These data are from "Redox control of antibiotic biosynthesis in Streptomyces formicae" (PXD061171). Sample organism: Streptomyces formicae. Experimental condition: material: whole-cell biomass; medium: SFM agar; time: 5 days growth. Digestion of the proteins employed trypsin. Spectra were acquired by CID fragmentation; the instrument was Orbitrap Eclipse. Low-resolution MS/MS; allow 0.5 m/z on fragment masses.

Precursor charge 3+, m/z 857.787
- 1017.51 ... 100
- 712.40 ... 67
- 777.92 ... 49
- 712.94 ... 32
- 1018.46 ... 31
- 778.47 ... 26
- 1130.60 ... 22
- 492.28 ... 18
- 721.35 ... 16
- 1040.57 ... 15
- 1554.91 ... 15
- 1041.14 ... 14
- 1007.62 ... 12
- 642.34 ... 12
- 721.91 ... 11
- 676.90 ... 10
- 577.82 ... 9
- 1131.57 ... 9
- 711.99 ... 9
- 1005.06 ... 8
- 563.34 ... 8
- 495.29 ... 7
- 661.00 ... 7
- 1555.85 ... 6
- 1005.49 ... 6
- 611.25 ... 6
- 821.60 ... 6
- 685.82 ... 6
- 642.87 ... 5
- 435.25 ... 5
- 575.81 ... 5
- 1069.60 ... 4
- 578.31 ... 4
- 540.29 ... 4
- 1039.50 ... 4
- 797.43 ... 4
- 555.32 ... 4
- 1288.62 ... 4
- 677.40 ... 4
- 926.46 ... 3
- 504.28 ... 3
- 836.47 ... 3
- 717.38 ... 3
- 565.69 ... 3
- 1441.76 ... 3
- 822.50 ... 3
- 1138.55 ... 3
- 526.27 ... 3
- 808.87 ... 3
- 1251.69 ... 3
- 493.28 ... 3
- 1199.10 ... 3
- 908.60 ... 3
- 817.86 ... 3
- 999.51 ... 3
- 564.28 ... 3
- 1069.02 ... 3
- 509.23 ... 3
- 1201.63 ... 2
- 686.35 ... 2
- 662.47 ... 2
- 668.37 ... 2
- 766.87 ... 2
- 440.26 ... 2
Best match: [+304.2071]-FGQALSVFESALPEEVAGPYR (prob. 99%)
PTMs: a TMTpro tag on the N-terminus
Monoisotopic mass: 2570.3341 Da
Intensity explained: 68%
Source protein: Ubiquinone biosynthesis monooxygenase UbiB (KY5_5313c, A0A291QF47)
Protein's organism: Streptomyces formicae
Interpreted peaks:
ion	m/z
y9	1017.51
b11-H2O^2	712.40
b12^2	777.92
y9 13C	1018.46
y10	1130.60
y4	492.28
b11^2	721.35
b17^2	1040.57
b12	1554.91
b7	1007.62
b9^2	642.34
b10-H2O^2	676.90
b8^2	577.82
y10 13C	1131.57
b16^2	1005.06
y5	563.34
b12 13C	1555.85
b5	821.60
y3	435.25
y12	1288.62
b11	1441.76
b5 13C	822.50
y4 13C	493.28
b20^2	1199.10
b6	908.60
y9-H2O	999.51
y5 13C	564.28
y11	1201.63
y6	662.47